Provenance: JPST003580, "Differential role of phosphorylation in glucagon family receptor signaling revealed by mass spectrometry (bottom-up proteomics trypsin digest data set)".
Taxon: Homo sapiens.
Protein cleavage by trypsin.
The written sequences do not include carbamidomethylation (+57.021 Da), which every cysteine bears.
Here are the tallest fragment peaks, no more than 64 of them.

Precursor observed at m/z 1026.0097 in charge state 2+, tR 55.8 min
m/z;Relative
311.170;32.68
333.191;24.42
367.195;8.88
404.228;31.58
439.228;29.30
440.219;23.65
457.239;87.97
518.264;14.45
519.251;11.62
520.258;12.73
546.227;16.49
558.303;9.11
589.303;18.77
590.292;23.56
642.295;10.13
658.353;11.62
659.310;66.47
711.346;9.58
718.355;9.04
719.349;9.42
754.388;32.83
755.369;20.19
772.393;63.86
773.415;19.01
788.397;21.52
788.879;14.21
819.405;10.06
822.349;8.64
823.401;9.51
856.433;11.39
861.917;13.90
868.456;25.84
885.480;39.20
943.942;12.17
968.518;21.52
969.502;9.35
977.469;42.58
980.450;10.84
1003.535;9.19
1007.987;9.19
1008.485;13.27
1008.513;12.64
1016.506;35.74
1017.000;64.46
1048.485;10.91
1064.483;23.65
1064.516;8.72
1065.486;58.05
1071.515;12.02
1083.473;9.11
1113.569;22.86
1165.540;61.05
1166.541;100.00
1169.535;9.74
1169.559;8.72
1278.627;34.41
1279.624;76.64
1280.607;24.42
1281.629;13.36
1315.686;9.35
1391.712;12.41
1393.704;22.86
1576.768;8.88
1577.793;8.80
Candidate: not identified